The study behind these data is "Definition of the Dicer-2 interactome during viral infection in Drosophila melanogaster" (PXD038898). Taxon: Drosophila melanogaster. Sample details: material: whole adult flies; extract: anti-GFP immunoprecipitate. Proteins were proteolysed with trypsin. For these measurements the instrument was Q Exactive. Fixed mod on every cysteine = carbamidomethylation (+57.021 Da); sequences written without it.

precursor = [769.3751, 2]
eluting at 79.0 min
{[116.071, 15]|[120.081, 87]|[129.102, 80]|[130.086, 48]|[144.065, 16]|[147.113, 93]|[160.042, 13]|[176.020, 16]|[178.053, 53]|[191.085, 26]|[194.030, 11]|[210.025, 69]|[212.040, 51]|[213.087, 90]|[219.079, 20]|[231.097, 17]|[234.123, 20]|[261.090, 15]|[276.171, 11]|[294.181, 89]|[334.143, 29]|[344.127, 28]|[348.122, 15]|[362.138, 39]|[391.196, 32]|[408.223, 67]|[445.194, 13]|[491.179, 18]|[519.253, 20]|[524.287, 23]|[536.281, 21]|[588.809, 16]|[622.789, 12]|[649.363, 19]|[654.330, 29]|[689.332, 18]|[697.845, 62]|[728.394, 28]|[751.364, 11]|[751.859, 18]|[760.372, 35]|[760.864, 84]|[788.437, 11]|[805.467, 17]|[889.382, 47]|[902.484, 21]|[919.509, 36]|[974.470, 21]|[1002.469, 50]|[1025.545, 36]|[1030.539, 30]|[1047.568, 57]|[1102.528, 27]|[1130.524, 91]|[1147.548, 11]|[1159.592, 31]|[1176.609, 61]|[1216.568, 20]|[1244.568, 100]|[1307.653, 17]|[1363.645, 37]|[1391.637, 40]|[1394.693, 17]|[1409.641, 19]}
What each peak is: 1244.568 is b10 | 147.113 is y1 | 1130.524 is b9 | 213.087 is b2-H2O | 294.181 is y2 | 120.081 is Imm-F | 760.864 is precursor-NH3(2+) | 129.102 is y1-H2O | 408.223 is y3 | 697.845 is y11(2+) | 1176.609 is y9 | 1047.568 is y8 | 1002.469 is b8 | 130.086 is y1-NH3 | 889.382 is b7 | 1391.637 is b11 | 362.138 is b3 | 1363.645 is a11 | 919.509 is y7 | 760.372 is precursor-H2O(2+) | 391.196 is y3-NH3 | 1159.592 is y9-NH3 | 1030.539 is y8-NH3 | 334.143 is a3 | 654.330 is y10(2+) | 344.127 is b3-H2O | 1102.528 is a9 | 191.085 is int SM-CO | 524.287 is y8(2+) | 902.484 is y7-NH3 | 974.470 is a8 | 536.281 is y4 | 1216.568 is a10 | 519.253 is y4-NH3 | 219.079 is int SM | 649.363 is y5 | 491.179 is b4 | 689.332 is y11-NH3(2+) | 231.097 is b2 | 805.467 is y6 | 1307.653 is y10 | 1394.693 is y11 | 588.809 is y9(2+) | 144.065 is b1 | 348.122 is int SME | 261.090 is int ME | 116.071 is a1 | 445.194 is b7(2+) | 622.789 is b10(2+) | 276.171 is y2-H2O | 788.437 is y6-NH3
Candidates, best first:
1) (+42.01)-TSMEQNRLQNFK [high]
Formula: C64H104N20O22S
Calculated mass: 1536.7355 Da
Intensity explained: 84%
Backbone bonds with an ion: 11 of 11
Source protein: Karyopherin alpha 3 (Kap-alpha3, O76522)
Location: 2-13
Organism: Drosophila melanogaster
Observed mass: 1536.736 Da